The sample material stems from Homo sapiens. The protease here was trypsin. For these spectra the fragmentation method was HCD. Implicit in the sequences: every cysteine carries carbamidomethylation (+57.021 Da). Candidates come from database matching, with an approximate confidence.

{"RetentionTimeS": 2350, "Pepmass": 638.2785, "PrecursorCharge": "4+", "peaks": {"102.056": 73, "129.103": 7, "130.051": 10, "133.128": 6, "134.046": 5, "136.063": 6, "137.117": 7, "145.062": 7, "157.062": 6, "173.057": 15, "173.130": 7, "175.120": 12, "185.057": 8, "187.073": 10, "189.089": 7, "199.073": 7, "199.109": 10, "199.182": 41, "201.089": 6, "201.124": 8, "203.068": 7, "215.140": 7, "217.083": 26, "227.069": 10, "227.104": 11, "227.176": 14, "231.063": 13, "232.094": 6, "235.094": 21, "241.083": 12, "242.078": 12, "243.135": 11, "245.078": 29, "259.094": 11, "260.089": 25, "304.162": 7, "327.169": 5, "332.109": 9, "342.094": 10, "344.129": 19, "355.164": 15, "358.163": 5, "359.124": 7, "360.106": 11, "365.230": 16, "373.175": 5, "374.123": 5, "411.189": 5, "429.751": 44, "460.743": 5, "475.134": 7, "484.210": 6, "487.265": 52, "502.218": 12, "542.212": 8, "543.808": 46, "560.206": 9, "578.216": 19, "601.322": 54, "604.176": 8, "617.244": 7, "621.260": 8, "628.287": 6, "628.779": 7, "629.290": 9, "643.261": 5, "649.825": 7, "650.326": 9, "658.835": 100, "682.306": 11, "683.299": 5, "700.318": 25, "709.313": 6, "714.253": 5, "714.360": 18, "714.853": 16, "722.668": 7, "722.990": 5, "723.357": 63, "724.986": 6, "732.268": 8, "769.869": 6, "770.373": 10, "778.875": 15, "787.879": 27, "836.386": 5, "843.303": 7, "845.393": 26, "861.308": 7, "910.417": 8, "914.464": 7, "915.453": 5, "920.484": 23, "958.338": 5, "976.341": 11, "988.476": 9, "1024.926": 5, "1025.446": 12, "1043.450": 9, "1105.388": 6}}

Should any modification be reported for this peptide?
None.

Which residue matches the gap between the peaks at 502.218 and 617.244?
Gap of 115.026 observed, consistent with residue mass 115.027 for aspartate (D).

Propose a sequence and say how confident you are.
- DGSLEDDEDEEDDLDEGVGGKRR [almost certain]

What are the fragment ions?
102.056 imm(E), 145.062 a2, 173.057 b2, 173.130 int(SL-28), 175.120 y1, 187.073 int(EG), 201.124 int(SL), 203.068 int(DD-28), 215.140 int(LE-28), 217.083 int(ED-28), 227.069 int(ED-18), 231.063 int(DD), 232.094 a3, 241.083 int(EE-18), 242.078 b3-18, 243.135 int(LE), 245.078 int(ED), 259.094 int(EE), 260.089 b3, 342.094 int(EDD-18), 355.164 b4-18, 358.163 int(LED), 360.106 int(EDD), 365.230 y7^2+, 373.175 b4, 374.123 int(EDE), 429.751 y8^2+, 475.134 int(DDED), 484.210 b5-18, 487.265 y9^2+, 502.218 b5, 543.808 y10^2+, 601.322 y11^2+, 617.244 b6, 649.825 y12-18^2+, 650.326 y12-17^2+, 658.835 y12^2+, 723.357 y13^2+, 732.268 b7, 778.875 y14-18^2+, 787.879 y14^2+, 836.386 y15-18^2+, 843.303 b8-18, 845.393 y15^2+, 861.308 b8, 958.338 b9-18, 976.341 b9, 1105.388 b10

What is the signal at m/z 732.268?
The peak at m/z 732.268 is assigned to b7, which represents the first 7 residues (DGSLEDD), charge 1+.

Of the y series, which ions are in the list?
y1, y7, y8, y9, y10, y11, y12, y13, y14 and y15.